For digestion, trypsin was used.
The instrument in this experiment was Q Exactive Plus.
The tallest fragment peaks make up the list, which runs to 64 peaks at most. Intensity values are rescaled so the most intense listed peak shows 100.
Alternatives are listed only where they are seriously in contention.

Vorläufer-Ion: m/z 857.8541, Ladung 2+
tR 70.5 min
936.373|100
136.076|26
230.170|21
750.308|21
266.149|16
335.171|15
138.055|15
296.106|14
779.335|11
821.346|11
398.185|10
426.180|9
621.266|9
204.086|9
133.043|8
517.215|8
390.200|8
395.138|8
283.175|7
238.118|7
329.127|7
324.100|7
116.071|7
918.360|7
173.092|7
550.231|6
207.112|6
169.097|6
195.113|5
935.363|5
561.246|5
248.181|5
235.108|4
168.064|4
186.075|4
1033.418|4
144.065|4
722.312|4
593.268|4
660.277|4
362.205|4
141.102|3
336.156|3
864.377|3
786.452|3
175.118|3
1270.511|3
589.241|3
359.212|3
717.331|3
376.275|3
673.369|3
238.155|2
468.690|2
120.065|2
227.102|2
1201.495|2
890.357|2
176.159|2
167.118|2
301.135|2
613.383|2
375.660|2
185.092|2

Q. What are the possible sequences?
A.
1. [TMT6plex]-C[Carbamidomethyl]C[Carbamidomethyl]AEADPPAC[Carbamidomethyl]YAT 99%

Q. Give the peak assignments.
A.
y1: 120.07
y7: 779.34
b1: 390.20
b2: 550.23
b3: 621.27
b4: 750.31
b5: 821.35
b6: 936.37
b7: 1033.42
y2-H2O: 173.09
y3-H2O: 336.16
b6-H2O: 918.36
a1: 362.21
a3: 593.27
a4: 722.31
int. PA-CO: 141.10
int. PP-CO: 167.12
int. PA: 169.10
int. PP: 195.11
int. YA-CO: 207.11
int. YA: 235.11
int. PPA: 266.15
int. C[Carbamidomethyl]Y-CO: 296.11
int. C[Carbamidomethyl]Y: 324.10
int. PAC[Carbamidomethyl]: 329.13
int. AC[Carbamidomethyl]Y: 395.14
int. PPAC[Carbamidomethyl]: 426.18
int. PPAC[Carbamidomethyl]Y: 589.24
int. PPAC[Carbamidomethyl]YA: 660.28
Imm-C(cam): 133.04
Imm-Y: 136.08
tag ion: 230.17

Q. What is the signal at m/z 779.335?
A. Identity of m/z 779.335: y7 - the last 7 residues (PPACYAT), charge 1+.